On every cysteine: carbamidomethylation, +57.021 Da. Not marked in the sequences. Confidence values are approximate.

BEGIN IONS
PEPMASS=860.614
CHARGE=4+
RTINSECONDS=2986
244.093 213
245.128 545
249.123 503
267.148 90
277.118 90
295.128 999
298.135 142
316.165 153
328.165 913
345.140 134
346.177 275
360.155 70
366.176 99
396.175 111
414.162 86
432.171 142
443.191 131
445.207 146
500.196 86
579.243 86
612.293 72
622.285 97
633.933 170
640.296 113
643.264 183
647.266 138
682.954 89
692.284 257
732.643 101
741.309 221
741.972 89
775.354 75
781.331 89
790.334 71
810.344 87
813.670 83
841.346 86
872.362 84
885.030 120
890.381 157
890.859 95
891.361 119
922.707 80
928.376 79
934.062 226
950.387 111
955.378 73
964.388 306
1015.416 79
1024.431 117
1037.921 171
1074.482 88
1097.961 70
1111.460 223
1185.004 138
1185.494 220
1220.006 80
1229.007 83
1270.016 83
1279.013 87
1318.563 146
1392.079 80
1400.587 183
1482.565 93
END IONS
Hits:
1. FPAESDKDALEDHM[+31.9898]DGHFFFSTQDPFTFE | 80%
Ion assignments:
ion	m/z
QD internal	244.09
b(2)	245.13
FT internal	249.12
y(2)-H2O	277.12
y(2)	295.13
b(3)	316.17
PFT-H2O internal	328.17
TQD internal	345.14
PFT internal	346.18
DPF internal	360.16
y(3)	396.18
STQD internal	432.17
b(4)	445.21
PAESD internal	500.20
y(5)-H2O	622.29
y(5)	640.30
b(17)(3+)	643.26
b(6)	647.27
b(18)(3+)	692.28
b(19)(3+)	741.31
b(7)	775.35
b(20)(3+)	790.33
b(8)-H2O	872.36
b(8)	890.38
b(24)(3+)	934.06
b(17)-H2O(2+)	955.38
b(17)(2+)	964.39
b(26)(3+)	1015.42
b(18)(2+)	1037.92
b(19)(2+)	1111.46
b(20)(2+)	1185.00
b(21)-NH3(2+)	1220.01
b(22)-H2O(2+)	1270.02
b(22)(2+)	1279.01
b(12)	1318.56
b(24)-NH3(2+)	1392.08
b(24)(2+)	1400.59

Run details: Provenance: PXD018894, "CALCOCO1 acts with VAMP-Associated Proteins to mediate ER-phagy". The sample was obtained from Homo sapiens. Proteins were subjected to digestion with trypsin. The measurements used Q Exactive as the mass spectrometer and HCD for fragmentation.